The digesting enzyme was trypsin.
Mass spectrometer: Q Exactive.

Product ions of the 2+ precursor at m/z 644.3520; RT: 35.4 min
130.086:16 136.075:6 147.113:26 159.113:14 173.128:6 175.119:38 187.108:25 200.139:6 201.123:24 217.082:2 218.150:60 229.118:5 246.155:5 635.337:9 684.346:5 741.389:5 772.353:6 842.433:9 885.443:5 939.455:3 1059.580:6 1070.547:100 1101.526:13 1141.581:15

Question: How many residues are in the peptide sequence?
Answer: A total of 11 residues.

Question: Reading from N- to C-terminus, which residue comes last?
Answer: K = lysine.

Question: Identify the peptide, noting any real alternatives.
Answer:
1. VQ[Deamidated]QLRDTLDAK, high, 98%

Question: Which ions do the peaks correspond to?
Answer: {"130.086": "y1-NH3", "147.113": "y1", "200.139": "y2-H2O", "201.123": "a2", "217.082": "int(DT)", "218.150": "y2", "229.118": "b2", "635.337": "parent-H2O^2", "741.389": "b6", "842.433": "b7", "1059.580": "y9", "1070.547": "b9", "1141.581": "b10"}

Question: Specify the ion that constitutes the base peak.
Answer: Ion b9 is the peak at m/z 1070.547: the first 9 residues (VQQLRDTLD), charge 1+.

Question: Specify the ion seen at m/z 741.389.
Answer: That peak, m/z 741.389, is b6: the first 6 residues (VQQLRD), charge 1+.

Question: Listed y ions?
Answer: y1, y2 and y9.